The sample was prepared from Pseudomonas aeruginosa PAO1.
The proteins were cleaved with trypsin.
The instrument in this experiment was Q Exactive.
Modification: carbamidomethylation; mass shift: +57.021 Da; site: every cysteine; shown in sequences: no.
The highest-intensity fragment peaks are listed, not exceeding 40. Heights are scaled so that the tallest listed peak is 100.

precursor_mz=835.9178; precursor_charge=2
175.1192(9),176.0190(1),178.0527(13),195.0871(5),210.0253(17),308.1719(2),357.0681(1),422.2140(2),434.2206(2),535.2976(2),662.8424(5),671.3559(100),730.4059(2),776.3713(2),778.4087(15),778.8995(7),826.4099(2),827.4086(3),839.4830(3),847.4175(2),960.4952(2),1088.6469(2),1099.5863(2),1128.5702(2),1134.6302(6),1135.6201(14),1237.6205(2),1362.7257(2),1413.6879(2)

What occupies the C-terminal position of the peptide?
R, that is, arginine.

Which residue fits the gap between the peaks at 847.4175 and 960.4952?
The separation is 113.0777, consistent with leucine or isoleucine (L/I) at residue mass 113.0841.

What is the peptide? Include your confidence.
#1 DVDPQRLAAAAECVR | 0.99

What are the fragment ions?
y1 (175.1192), y3 (434.2206), y7 (776.3713), y8 (847.4175), y9 (960.4952), y12^2+ (671.3559), y14^2+ (778.4087), b12 (1237.6205), y10-17 (1099.5863), y12-17^2+ (662.8424), prec-17^2+ (827.4086)